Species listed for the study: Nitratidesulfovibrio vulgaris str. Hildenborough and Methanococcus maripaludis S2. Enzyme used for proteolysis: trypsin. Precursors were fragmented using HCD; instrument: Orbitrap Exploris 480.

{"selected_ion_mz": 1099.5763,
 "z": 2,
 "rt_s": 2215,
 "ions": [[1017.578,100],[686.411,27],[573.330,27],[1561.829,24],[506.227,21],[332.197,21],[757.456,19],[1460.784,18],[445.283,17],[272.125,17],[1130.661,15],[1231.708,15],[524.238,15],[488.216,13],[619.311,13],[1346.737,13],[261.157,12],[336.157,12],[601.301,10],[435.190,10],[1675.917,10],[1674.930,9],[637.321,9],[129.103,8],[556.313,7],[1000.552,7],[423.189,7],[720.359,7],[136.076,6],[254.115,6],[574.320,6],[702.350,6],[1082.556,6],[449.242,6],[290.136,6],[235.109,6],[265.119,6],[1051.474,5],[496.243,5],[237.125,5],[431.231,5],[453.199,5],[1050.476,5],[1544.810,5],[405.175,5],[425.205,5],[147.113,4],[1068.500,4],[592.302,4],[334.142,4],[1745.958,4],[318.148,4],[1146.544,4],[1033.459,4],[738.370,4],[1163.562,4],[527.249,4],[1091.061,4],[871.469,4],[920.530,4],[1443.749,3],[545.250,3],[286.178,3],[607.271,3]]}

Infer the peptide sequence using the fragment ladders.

With a charge of 2+, the precursor at m/z 1099.5763 amounts to 2197.138 Da as a neutral molecule.

In the y series, reading runs from the C-terminus and begins at water plus a proton (19.018):
y1 147.113: +128.095 = K
y2 261.157: +114.044 = N
y3 332.197: +71.040 = A
y4 445.283: +113.086 = L/I
y? 757.456: +312.173 = an unread stretch
y? 920.530: +163.074 = Y
y? 1017.578: +97.048 = P
y? 1130.661: +113.083 = L/I
y? 1231.708: +101.047 = T
y? 1346.737: +115.029 = D
y? 1460.784: +114.047 = N
y? 1561.829: +101.045 = T
y? 1745.958: +184.129 = a gap that fits A + L/I (order open)
MH+ - last y ion: 452.19 = an unread stretch

b-ion series, N-terminus onward, starting at 1.007 (a proton):
b? 290.136: +289.129 = an unread stretch
b? 453.199: +163.063 = Y
b? 524.238: +71.039 = A
b? 637.321: +113.083 = L/I
b? 738.370: +101.049 = T

Partial sequence: [gap 289.129]YALTNDTLPY[gap 312.173]LANK. Mass does not tell L from I, so L stands for either.

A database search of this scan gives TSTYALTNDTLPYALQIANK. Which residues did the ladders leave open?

The gap of 289.129 is TST, calculated 289.127.
The gap of 312.173 is ALQ, calculated 312.180.
Its calculated mass is 2197.127 Da, and the precursor gives 2197.138.

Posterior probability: 0.99
Fragment ions: y1 = 147.11 | y2 = 261.16 | y3 = 332.20 | y4 = 445.28 | y7 = 757.46 | y8 = 920.53 | y9 = 1017.58 | y10 = 1130.66 | y11 = 1231.71 | y12 = 1346.74 | y13 = 1460.78 | y14 = 1561.83 | y16 = 1745.96 | b3 = 290.14 | b4 = 453.20 | b5 = 524.24 | b6 = 637.32 | b7 = 738.37 | y1-H2O = 129.10 | y5-NH3 = 556.31 | y9-NH3 = 1000.55 | y13-NH3 = 1443.75 | y14-NH3 = 1544.81 | b3-H2O = 272.13 | b4-H2O = 435.19 | b5-H2O = 506.23 | b6-H2O = 619.31 | b7-H2O = 720.36 | b10-H2O = 1050.48 | b11-H2O = 1163.56 | a4 = 425.21 | a5 = 496.24 | parent-NH3^2 = 1091.06 | internal-YA = 235.11 | internal-TY-CO = 237.13 | internal-TY = 265.12 | internal-ALT = 286.18 | internal-TYA-H2O = 318.15 | internal-TYA = 336.16 | internal-STYA = 423.19 | internal-TYAL = 449.24 | imm Y = 136.08 | b10-H2O isotope = 1051.47